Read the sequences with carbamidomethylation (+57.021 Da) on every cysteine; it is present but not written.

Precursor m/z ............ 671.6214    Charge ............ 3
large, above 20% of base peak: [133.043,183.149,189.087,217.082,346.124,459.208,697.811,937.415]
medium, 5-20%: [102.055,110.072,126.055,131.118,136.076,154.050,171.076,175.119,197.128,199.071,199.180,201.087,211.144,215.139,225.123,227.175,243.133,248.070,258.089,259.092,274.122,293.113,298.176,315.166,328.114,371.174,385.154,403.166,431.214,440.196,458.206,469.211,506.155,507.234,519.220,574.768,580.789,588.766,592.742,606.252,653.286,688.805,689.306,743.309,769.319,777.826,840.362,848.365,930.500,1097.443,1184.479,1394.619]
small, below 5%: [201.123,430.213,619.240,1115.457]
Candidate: SEELCPLSCPPHSHYEA - confident
Mods: only the fixed ones
Calculated monoisotopic mass: 2011.8404 Da
Mass error: +1.0 ppm
Share of listed intensity explained: 83%
Order not shown by the fragments: S1-E2, P6-L7, H14-A17
Interpreted peaks: 102.055 -> E immonium, 110.072 -> H immonium, 133.043 -> C(cam) immonium, 136.076 -> Y immonium, 183.149 -> int(PL-CO), 189.087 -> a2, 199.071 -> b2-H2O, 201.087 -> y2-H2O, 201.123 -> int(LS), 211.144 -> int(PL), 215.139 -> int(EL-CO), 217.082 -> b2, 225.123 -> int(EL-H2O), 243.133 -> int(EL), 248.070 -> int(SC), 258.089 -> int(CP), 259.092 -> int(EE), 274.122 -> int(LC), 293.113 -> int(YE), 298.176 -> int(PLS), 328.114 -> b3-H2O, 346.124 -> b3, 371.174 -> int(LCP), 385.154 -> int(ELC-H2O), 403.166 -> int(ELC), 431.214 -> a4, 458.206 -> int(CPLS), 459.208 -> b4, 469.211 -> y8²⁺, 519.220 -> y4, 592.742 -> y10²⁺, 606.252 -> y5, 619.240 -> b5, 688.805 -> y12-H2O²⁺, 689.306 -> y12-H2O²⁺ 13C, 697.811 -> y12²⁺, 743.309 -> y6, 777.826 -> y13²⁺, 840.362 -> y7, 937.415 -> y8, 1097.443 -> y9, 1184.479 -> y10, 1394.619 -> y12

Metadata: Taxonomy: Homo sapiens. Recorded for this sample: material: colorectal tissue, microdissected cells (FFPE); clinical group: adenoma. The technique used to fragment the peptides was HCD.